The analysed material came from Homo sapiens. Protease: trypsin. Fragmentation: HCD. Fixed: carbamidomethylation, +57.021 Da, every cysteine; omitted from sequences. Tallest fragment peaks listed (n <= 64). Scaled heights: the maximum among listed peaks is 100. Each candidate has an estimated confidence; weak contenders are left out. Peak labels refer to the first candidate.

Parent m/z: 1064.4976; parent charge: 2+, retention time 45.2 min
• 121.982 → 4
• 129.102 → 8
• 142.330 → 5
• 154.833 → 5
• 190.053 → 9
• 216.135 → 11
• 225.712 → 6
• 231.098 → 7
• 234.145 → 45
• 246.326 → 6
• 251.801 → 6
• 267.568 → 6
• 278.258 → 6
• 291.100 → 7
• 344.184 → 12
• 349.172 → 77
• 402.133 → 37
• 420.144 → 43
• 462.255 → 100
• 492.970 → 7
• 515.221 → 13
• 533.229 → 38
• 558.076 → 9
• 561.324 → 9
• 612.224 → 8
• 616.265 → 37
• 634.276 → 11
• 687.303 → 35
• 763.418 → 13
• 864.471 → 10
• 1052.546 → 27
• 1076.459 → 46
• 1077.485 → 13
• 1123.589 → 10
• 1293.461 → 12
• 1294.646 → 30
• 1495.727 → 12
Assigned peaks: y1-H2O 129.102, b1 190.053, y2-H2O 216.135, int(TE) 231.098, y2 234.145, b2 291.100, int(TEI) 344.184, y3 349.172, b3-H2O 402.133, b3 420.144, y4 462.255, b4-H2O 515.221, b4 533.229, y5 561.324, b5-H2O 616.265, b5 634.276, b6-H2O 687.303, y7 763.418, y8 864.471, y10 1052.546, b10 1076.459, y11 1123.589, y13 1294.646
Sequences that fit: {"[Acetyl]-M[Oxidation]TEITAEGNASTTTTVIDSK": "99%"}
Modified residues: acetylation on the N-terminus and oxidation on M1; Monoisotopic mass: 2126.9889 Da; Error: -3.9 ppm; Protein's organism: Homo sapiens; Order not shown by the fragments: A6-E7, G8-N9, S11-T12, S19-K20